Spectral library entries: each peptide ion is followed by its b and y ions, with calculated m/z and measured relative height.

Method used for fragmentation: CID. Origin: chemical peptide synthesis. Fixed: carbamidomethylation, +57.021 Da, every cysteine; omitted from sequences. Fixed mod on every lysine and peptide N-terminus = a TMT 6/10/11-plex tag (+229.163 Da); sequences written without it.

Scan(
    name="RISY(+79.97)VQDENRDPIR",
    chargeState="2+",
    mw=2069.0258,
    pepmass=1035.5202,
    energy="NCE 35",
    data=[
    (385.26,90,"y3"),
    (386.27,18,"b1"),
    (499.36,3,"b2"),
    (500.28,8,"y4"),
    (586.39,1,"b3"),
    (621.32,1,"y10^2"),
    (656.38,7,"y5"),
    (707.83,2,"b9^2"),
    (742.83,7,"y11^2"),
    (770.43,20,"y6"),
    (785.88,3,"b10^2"),
    (829.42,5,"b4"),
    (843.40,7,"b11^2"),
    (891.92,10,"b12^2"),
    (899.47,100,"y7"),
    (928.49,32,"b5"),
    (948.46,26,"b13^2"),
    (1014.50,18,"y8"),
    (1056.54,5,"b6"),
    (1171.57,87,"b7"),
    (1241.62,2,"y10"),
    (1300.61,10,"b8"),
    (1414.66,4,"b9"),
    (1484.65,1,"y11"),
    (1570.76,14,"b10"),
    (1571.68,9,"y12"),
    (1684.77,1,"y13"),
    (1685.78,89,"b11"),
    (1782.84,3,"b12"),
    (1895.92,2,"b13")
]
)

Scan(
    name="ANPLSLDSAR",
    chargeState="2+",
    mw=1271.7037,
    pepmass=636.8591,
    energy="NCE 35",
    data=[
    (246.16,2,"y2"),
    (301.21,18,"b1"),
    (333.19,78,"y3"),
    (415.25,38,"b2"),
    (448.22,5,"y4"),
    (512.30,4,"b3"),
    (561.30,4,"y5"),
    (625.39,14,"b4"),
    (648.33,8,"y6"),
    (712.42,16,"b5"),
    (761.42,3,"y7"),
    (825.50,9,"b6"),
    (858.47,43,"y8"),
    (940.53,100,"b7"),
    (972.51,23,"y9"),
    (1027.56,7,"b8"),
    (1098.60,10,"b9")
]
)

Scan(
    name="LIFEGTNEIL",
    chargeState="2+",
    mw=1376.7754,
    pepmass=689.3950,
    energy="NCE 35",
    data=[
    (245.19,11,"y2"),
    (456.34,16,"b2"),
    (603.41,16,"b3"),
    (646.34,11,"y6"),
    (732.45,11,"b4"),
    (775.38,11,"y7"),
    (890.52,16,"b6"),
    (922.45,11,"y8"),
    (1004.56,5,"b7"),
    (1133.60,100,"b8")
]
)

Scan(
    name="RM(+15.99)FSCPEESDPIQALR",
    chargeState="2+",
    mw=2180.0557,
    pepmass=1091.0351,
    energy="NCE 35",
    data=[
    (697.44,100,"y6"),
    (899.49,7,"y8"),
    (1028.54,10,"y9"),
    (1484.63,53,"b10")
]
)

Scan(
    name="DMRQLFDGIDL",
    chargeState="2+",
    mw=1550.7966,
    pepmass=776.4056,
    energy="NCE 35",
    data=[
    (345.20,8,"b1"),
    (437.24,2,"b5^2"),
    (510.78,3,"b6^2"),
    (532.26,2,"y5"),
    (568.29,100,"b7^2"),
    (596.80,9,"b8^2"),
    (632.34,2,"b3"),
    (653.34,10,"b9^2"),
    (710.86,76,"b10^2"),
    (760.40,1,"b4"),
    (792.41,1,"y7"),
    (873.48,1,"b5"),
    (1020.55,1,"b6"),
    (1076.57,2,"y9"),
    (1135.58,1,"b7"),
    (1192.60,1,"b8"),
    (1207.61,7,"y10")
]
)

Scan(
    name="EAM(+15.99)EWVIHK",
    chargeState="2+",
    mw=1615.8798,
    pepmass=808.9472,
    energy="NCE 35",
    data=[
    (359.21,15,"b1"),
    (376.28,100,"y1"),
    (430.25,8,"b2"),
    (513.33,46,"y2"),
    (577.29,4,"b3"),
    (594.33,8,"y7^2"),
    (626.42,31,"y3"),
    (629.84,8,"y8^2"),
    (706.33,12,"b4"),
    (725.49,15,"y4"),
    (892.41,12,"b5"),
    (911.57,15,"y5"),
    (991.48,19,"b6"),
    (1040.61,23,"y6"),
    (1104.56,23,"b7"),
    (1241.62,19,"b8"),
    (1258.68,8,"y8")
]
)

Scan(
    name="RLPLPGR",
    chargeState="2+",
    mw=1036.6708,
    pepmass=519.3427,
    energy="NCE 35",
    data=[
    (175.12,34,"y1"),
    (270.17,3,"y5^2"),
    (329.19,25,"y3"),
    (355.25,16,"b4^2"),
    (386.27,53,"b1"),
    (403.78,12,"b5^2"),
    (432.29,22,"b6^2"),
    (442.28,100,"y4"),
    (499.36,22,"b2"),
    (539.33,50,"y5"),
    (596.41,3,"b3"),
    (652.41,91,"y6"),
    (709.49,41,"b4"),
    (863.57,56,"b6")
]
)

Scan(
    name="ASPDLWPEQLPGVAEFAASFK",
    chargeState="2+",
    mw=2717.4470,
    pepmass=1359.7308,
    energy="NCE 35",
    data=[
    (388.24,3,"b2"),
    (523.34,9,"y2"),
    (600.32,82,"b4"),
    (610.38,17,"y3"),
    (681.41,16,"y4"),
    (713.40,41,"b5"),
    (752.45,13,"y5"),
    (899.52,100,"y6"),
    (996.54,1,"b7"),
    (1003.53,2,"y16^2"),
    (1028.56,14,"y7"),
    (1099.60,24,"y8"),
    (1125.58,16,"b8"),
    (1166.11,2,"y19^2"),
    (1198.67,7,"y9"),
    (1209.63,2,"y20^2"),
    (1253.64,33,"b9"),
    (1255.69,7,"y10"),
    (1366.72,9,"b10"),
    (1465.83,16,"y12"),
    (1520.79,2,"b12"),
    (1593.88,10,"y13"),
    (1619.86,10,"b13"),
    (1690.90,5,"b14"),
    (1722.93,3,"y14"),
    (1819.94,95,"b15"),
    (1967.01,3,"b16")
]
)